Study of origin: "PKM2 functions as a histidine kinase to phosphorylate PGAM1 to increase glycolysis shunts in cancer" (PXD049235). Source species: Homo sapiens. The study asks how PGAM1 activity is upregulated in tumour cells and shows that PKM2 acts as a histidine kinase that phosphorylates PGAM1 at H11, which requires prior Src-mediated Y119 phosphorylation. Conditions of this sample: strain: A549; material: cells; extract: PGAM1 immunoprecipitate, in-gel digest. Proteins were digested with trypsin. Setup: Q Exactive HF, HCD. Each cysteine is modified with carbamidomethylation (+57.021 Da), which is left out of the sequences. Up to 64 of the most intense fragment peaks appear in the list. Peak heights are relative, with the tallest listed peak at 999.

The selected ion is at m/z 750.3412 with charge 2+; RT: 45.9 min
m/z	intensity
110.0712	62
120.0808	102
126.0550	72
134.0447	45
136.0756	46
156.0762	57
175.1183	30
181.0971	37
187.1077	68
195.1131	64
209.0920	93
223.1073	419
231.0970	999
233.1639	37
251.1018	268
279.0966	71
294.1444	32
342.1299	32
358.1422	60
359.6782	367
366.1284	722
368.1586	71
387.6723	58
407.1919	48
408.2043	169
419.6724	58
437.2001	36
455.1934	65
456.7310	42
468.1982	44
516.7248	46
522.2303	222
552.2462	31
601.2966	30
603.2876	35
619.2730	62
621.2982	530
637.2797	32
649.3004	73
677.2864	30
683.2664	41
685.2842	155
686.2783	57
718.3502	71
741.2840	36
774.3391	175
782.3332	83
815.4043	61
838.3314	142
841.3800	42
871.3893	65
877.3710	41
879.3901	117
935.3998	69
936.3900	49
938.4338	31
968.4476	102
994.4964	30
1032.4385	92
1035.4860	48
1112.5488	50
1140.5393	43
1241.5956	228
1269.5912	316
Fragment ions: 134.0447 is y1; 136.0756 is Y immonium; 195.1131 is int PP; 223.1073 is int SY-CO; 231.0970 is y2; 251.1018 is int SY; 279.0966 is int YD; 342.1299 is y3-H2O; 358.1422 is int PME; 359.6782 is b6++; 366.1284 is int SYD; 408.2043 is b7++; 455.1934 is int PPME; 456.7310 is b8++; 522.2303 is b4; 552.2462 is int PPPME; 603.2876 is b5-H2O; 621.2982 is b5; 649.3004 is int PPPPME; 685.2842 is y6; 718.3502 is b6; 782.3332 is y7; 815.4043 is b7; 879.3901 is y8; 1112.5488 is a10; 1140.5393 is b10; 1241.5956 is a11; 1269.5912 is b11
Best hit: RSYDVPPPPMEPD
Confidence in the match: 0.99
Mass error: -5.6 ppm; Share of listed intensity explained: 72%; Backbone bonds with an ion: 8 of 12; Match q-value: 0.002; Neutral mass: 1498.668 Da